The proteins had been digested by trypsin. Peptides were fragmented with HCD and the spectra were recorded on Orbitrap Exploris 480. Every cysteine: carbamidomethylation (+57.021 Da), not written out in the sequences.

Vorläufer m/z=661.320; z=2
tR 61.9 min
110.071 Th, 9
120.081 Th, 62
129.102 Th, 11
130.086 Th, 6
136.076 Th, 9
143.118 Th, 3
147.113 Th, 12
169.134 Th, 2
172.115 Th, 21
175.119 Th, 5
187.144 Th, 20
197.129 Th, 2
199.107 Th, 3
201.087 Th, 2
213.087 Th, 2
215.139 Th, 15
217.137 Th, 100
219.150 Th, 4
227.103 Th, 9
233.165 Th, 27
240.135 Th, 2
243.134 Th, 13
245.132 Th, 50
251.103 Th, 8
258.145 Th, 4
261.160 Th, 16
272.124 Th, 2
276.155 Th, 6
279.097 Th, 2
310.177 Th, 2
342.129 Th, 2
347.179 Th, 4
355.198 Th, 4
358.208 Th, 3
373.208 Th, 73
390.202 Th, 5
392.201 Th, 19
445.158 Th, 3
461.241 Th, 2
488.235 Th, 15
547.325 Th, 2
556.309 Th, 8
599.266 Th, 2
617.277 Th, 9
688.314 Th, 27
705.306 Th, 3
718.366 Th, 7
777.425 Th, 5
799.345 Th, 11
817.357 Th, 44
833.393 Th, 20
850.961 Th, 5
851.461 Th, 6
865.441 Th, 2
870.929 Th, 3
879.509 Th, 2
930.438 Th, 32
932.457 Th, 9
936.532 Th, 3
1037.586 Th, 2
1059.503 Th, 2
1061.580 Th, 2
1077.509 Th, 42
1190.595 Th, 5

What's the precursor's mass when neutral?
Neutral mass = 2 × (m/z − 1.00728) = 1320.625 Da.

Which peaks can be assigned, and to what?
y1 = 147.113, y2 = 276.155, y3 = 373.208, y4 = 488.235, y5 = 617.277, y6 = 688.314, y7 = 817.357, y8 = 930.438, y9 = 1077.509, y10 = 1190.595, b2 = 245.132, b3 = 392.201, y1-H2O = 129.102, y1-NH3 = 130.086, y2-H2O = 258.145, y3-H2O = 355.198, y5-H2O = 599.266, y7-H2O = 799.345, y9-H2O = 1059.503, a2 = 217.137, PE-CO internal = 199.107, EA internal = 201.087, DP internal = 213.087, LE-CO internal = 215.139, PE internal = 227.103, LF-CO internal = 233.165, LE internal = 243.134, LF internal = 261.160, EDP internal = 342.129, FLE internal = 390.202, EAED internal = 445.158, FLEA internal = 461.241, imm F = 120.081

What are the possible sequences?
1. MLFLEAEDPEK (prob. 99%)

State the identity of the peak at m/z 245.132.
The peak at m/z 245.132 is b2: the first 2 residues (ML), charge 1+.